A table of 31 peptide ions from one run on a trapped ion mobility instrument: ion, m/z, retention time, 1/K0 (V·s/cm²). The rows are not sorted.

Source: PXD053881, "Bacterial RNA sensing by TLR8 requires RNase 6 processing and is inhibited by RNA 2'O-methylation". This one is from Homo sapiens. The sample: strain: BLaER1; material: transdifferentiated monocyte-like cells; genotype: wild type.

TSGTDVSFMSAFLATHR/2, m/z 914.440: 76.2 min, 1/K0 1.200
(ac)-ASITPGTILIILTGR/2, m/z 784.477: 95.3 min, 1/K0 1.124
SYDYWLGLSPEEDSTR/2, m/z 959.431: 75.0 min, 1/K0 1.118
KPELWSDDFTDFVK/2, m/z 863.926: 75.7 min, 1/K0 1.072
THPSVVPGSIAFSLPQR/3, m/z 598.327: 65.1 min, 1/K0 0.817
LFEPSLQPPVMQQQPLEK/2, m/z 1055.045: 73.6 min, 1/K0 1.194
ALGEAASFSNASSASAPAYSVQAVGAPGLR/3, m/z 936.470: 70.7 min, 1/K0 1.140
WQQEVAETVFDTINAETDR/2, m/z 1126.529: 85.4 min, 1/K0 1.258
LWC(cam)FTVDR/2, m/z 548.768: 63.0 min, 1/K0 0.861
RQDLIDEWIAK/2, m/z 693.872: 64.2 min, 1/K0 0.957
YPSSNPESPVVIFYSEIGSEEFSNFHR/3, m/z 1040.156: 88.4 min, 1/K0 1.040
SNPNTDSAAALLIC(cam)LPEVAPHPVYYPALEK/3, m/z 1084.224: 87.0 min, 1/K0 1.051
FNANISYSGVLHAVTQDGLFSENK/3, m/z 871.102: 84.5 min, 1/K0 0.963
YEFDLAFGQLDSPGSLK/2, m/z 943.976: 84.4 min, 1/K0 1.135
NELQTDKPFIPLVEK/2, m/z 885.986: 62.2 min, 1/K0 1.111
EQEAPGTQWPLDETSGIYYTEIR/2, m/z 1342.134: 81.6 min, 1/K0 1.337
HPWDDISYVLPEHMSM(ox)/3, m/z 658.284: 77.9 min, 1/K0 0.825
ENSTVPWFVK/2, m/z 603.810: 63.8 min, 1/K0 0.877
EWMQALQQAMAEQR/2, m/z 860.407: 79.0 min, 1/K0 1.015
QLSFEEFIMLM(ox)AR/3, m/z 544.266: 87.4 min, 1/K0 0.835
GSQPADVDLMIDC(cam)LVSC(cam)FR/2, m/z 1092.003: 93.8 min, 1/K0 1.213
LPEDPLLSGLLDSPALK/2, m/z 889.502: 88.9 min, 1/K0 1.164
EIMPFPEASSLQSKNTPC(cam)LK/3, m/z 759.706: 63.2 min, 1/K0 0.950
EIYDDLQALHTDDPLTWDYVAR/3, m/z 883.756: 85.1 min, 1/K0 0.973
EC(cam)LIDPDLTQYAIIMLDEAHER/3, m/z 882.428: 90.7 min, 1/K0 1.096
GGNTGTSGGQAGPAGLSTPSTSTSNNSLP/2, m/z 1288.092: 54.8 min, 1/K0 1.282
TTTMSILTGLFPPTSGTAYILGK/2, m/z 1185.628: 92.1 min, 1/K0 1.294
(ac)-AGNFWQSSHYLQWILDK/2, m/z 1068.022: 91.5 min, 1/K0 1.266
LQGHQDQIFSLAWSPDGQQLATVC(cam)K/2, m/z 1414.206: 77.4 min, 1/K0 1.378
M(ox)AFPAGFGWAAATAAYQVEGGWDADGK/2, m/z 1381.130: 94.3 min, 1/K0 1.394
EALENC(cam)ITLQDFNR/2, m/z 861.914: 66.7 min, 1/K0 1.063